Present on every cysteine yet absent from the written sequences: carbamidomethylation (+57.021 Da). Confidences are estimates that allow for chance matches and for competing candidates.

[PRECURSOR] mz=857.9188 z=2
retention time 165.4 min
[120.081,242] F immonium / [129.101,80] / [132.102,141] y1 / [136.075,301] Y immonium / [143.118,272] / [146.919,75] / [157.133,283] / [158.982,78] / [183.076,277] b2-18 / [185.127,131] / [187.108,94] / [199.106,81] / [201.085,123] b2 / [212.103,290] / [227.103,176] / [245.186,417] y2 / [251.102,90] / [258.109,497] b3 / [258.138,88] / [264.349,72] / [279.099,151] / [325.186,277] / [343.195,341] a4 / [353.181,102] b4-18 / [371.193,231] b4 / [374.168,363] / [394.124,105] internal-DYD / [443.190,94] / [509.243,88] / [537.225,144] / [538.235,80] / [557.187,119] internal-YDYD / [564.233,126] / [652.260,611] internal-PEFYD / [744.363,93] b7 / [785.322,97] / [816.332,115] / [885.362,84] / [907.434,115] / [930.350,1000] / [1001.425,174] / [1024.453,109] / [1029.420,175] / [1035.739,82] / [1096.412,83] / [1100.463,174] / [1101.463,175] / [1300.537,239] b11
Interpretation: EAGIPEFYDYDVALI
How sure: 99%
Other contenders: nothing close
Mods: none; Monoisotopic mass: 1713.8138 Da; Explained intensity: 41%; Backbone bonds with an ion: 7 of 14; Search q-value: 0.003; Species: Homo sapiens; Precursor neutral mass: 1713.823 Da; Cleavage: one end was not made by the enzyme

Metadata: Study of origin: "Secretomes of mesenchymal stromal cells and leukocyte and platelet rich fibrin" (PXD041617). organism=Homo sapiens. Sample details: material: L-PRF conditioned medium; extract: conditioned medium, 3 kDa ultrafiltration. The protease here was trypsin. Acquisition details: instrument LTQ Orbitrap Elite, fragmentation HCD.